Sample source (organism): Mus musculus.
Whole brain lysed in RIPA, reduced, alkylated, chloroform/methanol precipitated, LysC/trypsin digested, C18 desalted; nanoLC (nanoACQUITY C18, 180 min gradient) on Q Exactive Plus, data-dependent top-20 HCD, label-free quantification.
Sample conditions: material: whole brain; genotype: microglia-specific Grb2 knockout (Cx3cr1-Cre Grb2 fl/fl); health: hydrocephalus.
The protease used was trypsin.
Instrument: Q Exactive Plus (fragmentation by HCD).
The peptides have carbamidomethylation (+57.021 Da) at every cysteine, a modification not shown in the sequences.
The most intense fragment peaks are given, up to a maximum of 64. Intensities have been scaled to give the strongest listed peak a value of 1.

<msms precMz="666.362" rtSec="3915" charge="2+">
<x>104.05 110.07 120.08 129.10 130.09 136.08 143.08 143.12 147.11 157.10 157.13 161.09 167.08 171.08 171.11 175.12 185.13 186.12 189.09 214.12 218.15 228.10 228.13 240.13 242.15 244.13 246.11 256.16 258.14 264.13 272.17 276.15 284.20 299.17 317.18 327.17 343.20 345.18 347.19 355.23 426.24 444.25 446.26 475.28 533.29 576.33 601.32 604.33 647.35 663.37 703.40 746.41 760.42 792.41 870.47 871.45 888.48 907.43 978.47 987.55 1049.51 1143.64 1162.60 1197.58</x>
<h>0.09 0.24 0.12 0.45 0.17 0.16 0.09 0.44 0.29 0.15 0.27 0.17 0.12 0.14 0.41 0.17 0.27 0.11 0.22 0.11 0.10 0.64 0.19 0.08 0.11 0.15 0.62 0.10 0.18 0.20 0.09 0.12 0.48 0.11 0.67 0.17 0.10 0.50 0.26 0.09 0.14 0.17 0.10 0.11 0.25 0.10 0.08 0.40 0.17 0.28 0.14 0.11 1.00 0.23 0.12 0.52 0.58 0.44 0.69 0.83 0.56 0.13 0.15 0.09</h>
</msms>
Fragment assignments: 129.10 [y1-H2O]; 130.09 [y1-NH3]; 143.12 [int VA-CO]; 147.11 [y1]; 157.10 [int GV]; 161.09 [a2]; 171.08 [b2-H2O]; 171.11 [int VA]; 189.09 [b2]; 228.10 [b3-H2O]; 228.13 [int VQ]; 244.13 [int SGV]; 246.11 [b3]; 256.16 [int GVV]; 258.14 [y2-H2O]; 276.15 [y2]; 317.18 [a4]; 327.17 [b4-H2O]; 343.20 [y7-H2O++]; 345.18 [b4]; 347.19 [y3]; 426.24 [b5-H2O]; 444.25 [b5]; 446.26 [y4]; 533.29 [y5]; 604.33 [y6]; 703.40 [y7]; 760.42 [y8]; 871.45 [y9-NH3]; 888.48 [y9]; 987.55 [y10]; 1143.64 [y12]
Potential peptides:
#1 TSGVVQGVASVAEK (99%)
PTMs: none | Formula: C56H98N16O21 | Calculated mass: 1330.7092 Da | Backbone bonds with an ion: 12 of 13 | Protein match: Beta-synuclein (Sncb, Q91ZZ3) | Residues: 44-57 | Protein's organism: Mus musculus | Precursor neutral mass: 1330.709 Da | Residues whose order the peaks leave open: T1-S2